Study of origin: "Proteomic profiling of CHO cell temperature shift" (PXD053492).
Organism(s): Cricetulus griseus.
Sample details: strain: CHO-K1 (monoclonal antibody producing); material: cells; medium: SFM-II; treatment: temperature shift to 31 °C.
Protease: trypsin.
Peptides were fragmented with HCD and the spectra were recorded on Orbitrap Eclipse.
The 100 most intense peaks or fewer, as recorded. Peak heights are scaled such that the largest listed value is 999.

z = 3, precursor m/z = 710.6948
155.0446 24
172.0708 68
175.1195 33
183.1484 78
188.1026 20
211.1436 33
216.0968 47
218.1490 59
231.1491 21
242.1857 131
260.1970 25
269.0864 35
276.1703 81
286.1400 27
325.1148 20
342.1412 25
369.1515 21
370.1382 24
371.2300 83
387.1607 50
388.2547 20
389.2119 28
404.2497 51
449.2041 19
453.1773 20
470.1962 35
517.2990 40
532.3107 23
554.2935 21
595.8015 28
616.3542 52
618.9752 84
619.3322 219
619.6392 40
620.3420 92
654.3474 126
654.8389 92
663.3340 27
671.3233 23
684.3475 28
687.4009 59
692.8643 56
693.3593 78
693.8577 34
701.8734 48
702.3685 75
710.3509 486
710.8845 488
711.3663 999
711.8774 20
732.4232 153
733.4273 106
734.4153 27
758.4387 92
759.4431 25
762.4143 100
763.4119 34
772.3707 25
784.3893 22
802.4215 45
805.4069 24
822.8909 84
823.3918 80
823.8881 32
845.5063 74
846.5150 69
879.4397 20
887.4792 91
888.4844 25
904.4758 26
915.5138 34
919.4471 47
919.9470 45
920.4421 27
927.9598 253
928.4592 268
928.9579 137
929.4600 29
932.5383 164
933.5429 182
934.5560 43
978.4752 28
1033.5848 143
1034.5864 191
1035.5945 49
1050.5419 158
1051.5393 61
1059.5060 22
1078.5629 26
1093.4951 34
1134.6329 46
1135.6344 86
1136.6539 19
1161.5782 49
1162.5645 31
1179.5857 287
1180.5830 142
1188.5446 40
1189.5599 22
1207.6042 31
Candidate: FKPITNQIEC[+57.0215]HPYLNQK - 0.90
PTMs: carbamidomethylation on C10
Elemental formula: C96H148N26O27S
Calculated mass: 2129.0728 Da
Mass error: -4.8 ppm
Share of listed intensity explained: 18%
Bonds covered: 8 of 16
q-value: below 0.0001
Annotated peaks: y3 (389.2119) | y6 (762.4143) | y8 (1059.5060) | y9 (1188.5446) | y12²⁺ (772.3707) | y13²⁺ (822.8909) | y14²⁺ (879.4397) | y15²⁺ (927.9598) | y15³⁺ (618.9752) | b2 (276.1703) | b15-H2O²⁺ (919.4471) | y6 M+1 (763.4119) | y13²⁺ M+1 (823.3918) | y13²⁺ M+2 (823.8881) | b15-H2O²⁺ M+1 (919.9470) | b15-H2O²⁺ M+2 (920.4421) | y15²⁺ M+1 (928.4592) | y15²⁺ M+2 (928.9579) | y15²⁺ M+3 (929.4600)
Probable second peptide in the scan: LKEYEAAVEQLK (2+), giving b2 (242.1857) | y2 (260.1970) | b3 (371.2300) | y3 (388.2547) | y4 (517.2990) | b5 (663.3340) | y6 (687.4009) | y7 (758.4387) | b7 (805.4069) | y8 (887.4792) | b8 (904.4758) | y9 (1050.5419) | b10 (1161.5782) | y10 (1179.5857)